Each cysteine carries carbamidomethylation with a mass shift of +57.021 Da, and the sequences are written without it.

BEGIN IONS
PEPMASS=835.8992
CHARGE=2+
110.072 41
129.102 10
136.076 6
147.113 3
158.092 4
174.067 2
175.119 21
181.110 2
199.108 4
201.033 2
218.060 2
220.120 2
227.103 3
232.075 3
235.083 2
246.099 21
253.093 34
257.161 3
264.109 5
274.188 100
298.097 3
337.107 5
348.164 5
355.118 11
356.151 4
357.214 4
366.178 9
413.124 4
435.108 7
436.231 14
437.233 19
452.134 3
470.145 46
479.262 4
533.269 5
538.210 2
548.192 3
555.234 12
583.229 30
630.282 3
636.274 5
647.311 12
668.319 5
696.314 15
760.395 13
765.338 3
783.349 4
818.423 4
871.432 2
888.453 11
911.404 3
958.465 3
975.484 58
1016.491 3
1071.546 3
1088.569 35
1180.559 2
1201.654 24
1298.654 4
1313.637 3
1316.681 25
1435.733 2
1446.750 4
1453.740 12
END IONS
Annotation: 274.188 = y2+, 975.484 = y9+, 470.145 = b4+, 110.072 = imm(H), 1088.569 = y10+, 253.093 = internal HD, 583.229 = b5+, 1316.681 = y12+, 1201.654 = y11+, 175.119 = y1+, 696.314 = b6+, 760.395 = y7+, 555.234 = a5+, 1453.740 = y13+, 647.311 = y6+, 355.118 = b3+, 888.453 = y8+, 366.178 = internal HDL, 337.107 = b3-H2O+, 533.269 = y5+, 668.319 = a6+, 783.349 = b7+, 479.262 = internal HDLL, 413.124 = internal CHD, 158.092 = y1-NH3+, 958.465 = y9-NH3+, 911.404 = b8+, 257.161 = y2-NH3+, 298.097 = internal CH, 630.282 = y6-NH3+, 1071.546 = y10-NH3+, 452.134 = b4-H2O+, 765.338 = b7-H2O+, 871.432 = y8-NH3+, 1435.733 = y13-H2O+, 218.060 = b2+
Shortlist:
  GCHDLLSQLNSGDVR	0.99
Monoisotopic mass: 1669.7842 Da | Error: -0.2 ppm | Share of listed intensity explained: 79% | Backbone bonds with an ion: 11 of 14 | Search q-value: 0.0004 | Neutral mass: 1669.784 Da | Order not fixed by the main ion series: G1-C2, S11-D13

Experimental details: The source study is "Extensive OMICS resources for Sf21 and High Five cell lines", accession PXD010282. Organisms in this study: Spodoptera frugiperda and Trichoplusia ni. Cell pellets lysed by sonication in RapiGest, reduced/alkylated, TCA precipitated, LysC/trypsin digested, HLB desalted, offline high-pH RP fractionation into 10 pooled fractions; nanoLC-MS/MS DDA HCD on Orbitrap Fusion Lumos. Sample conditions: strain: Sf21; material: cells; extract: tryptic peptides, high pH reversed-phase prefractionated; method: MaxQuant Andromeda peak list, HCD FTMS. The protease used was trypsin. Charge deconvolution was applied to those fragments whose charge was readable.